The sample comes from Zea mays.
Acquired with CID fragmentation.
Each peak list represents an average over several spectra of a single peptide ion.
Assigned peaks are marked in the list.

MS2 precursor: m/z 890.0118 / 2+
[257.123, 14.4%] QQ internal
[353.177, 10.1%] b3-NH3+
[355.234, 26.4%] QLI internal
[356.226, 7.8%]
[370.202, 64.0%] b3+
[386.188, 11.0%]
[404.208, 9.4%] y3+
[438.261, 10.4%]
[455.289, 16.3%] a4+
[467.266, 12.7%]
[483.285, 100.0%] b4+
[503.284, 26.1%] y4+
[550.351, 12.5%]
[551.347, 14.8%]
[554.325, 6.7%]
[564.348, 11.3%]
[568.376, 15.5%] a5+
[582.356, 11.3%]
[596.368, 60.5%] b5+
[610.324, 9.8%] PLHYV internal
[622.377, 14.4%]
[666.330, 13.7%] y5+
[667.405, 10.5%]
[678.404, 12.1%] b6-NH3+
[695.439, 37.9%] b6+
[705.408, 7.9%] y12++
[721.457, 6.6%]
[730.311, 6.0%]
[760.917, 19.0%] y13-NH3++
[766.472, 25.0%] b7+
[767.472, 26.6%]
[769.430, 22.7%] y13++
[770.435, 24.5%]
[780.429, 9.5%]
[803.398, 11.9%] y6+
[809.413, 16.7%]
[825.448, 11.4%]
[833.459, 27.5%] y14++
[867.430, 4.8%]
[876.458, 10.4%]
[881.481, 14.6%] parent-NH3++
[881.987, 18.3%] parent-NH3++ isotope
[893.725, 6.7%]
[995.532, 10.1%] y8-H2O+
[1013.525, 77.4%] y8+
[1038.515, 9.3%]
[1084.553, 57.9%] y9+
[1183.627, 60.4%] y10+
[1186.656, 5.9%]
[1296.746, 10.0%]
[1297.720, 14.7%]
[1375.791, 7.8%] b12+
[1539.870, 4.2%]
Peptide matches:
  IQQLIVAPLHYVQEK (prob. 0.99)
Modified residues: none | Calculated mass: 1778.0091 Da | Share of listed intensity explained: 73% | Cleavages seen: 11 of 14 | Stretches of unproven order: P8-L9, Q13-K15